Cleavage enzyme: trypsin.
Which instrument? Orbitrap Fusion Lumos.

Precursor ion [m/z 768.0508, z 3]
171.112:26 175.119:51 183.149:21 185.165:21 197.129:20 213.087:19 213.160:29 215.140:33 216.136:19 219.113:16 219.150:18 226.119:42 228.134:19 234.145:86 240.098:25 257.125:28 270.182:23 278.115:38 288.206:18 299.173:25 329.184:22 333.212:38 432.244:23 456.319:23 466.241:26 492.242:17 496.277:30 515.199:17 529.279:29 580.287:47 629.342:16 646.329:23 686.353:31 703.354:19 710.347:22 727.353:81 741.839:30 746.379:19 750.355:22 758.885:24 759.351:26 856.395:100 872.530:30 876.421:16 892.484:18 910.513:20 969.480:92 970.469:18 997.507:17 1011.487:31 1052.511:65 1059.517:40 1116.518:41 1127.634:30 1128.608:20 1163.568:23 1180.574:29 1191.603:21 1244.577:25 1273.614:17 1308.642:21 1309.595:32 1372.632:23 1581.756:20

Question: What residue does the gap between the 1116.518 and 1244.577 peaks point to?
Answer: Gap of 128.059 observed, consistent with residue mass 128.059 for glutamine (Q).

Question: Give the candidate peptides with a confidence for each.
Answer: FANTLVGVQQQM[Oxidation]LEFNQYR - 99%

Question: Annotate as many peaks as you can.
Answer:
175.119: y1 +R
466.241: y3 +QY
580.287: y4 +N
727.353: y5 +F
856.395: y6 +E
969.480: y7 +L
1116.518: y8 +M[Oxidation]
1244.577: y9 +Q
1372.632: y10 +Q
219.113: b2 +FA
1052.511: y8-CH4SO
1180.574: y9-CH4SO
1308.642: y10-CH4SO
741.839: y11-H2O^2
1581.756: y12-H2O
529.279: b5-H2O
686.353: b7-NH3
270.182: LVG internal
329.184: NTL internal

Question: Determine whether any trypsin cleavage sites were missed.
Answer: Zero.

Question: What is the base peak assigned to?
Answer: That's y6 at m/z 856.395, in other words the last 6 residues (EFNQYR), charge 1+.